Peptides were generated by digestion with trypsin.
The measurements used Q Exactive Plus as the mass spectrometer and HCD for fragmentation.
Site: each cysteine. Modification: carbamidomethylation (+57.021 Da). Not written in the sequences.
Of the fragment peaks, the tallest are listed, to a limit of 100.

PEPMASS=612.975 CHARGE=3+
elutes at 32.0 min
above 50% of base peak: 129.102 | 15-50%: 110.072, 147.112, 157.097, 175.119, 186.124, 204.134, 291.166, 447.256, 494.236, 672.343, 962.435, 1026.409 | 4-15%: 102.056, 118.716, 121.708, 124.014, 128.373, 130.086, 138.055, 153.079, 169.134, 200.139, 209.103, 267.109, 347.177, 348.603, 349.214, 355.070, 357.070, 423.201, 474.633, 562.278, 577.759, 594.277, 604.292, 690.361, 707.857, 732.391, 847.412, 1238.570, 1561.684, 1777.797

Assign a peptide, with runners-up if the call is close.
GVEHAPVGKDDAVN(+0.98)GVSGK - 0.99

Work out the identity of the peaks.
- immonium E, 102.06
- immonium H, 110.07
- a2, 129.10
- y1-NH3, 130.09
- y1, 147.11
- b2, 157.10
- y2-H2O, 186.12
- y2, 204.13
- int HA, 209.10
- int EH, 267.11
- y3, 291.17
- b4, 423.20
- y5, 447.26
- b5, 494.24
- y6, 562.28
- y14^2+, 672.34
- b7, 690.36
- y15^2+, 707.86
- y8, 732.39
- y9, 847.41
- y10, 962.44

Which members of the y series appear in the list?
y1, y2, y3, y5, y6, y8, y9, y10, y14 and y15.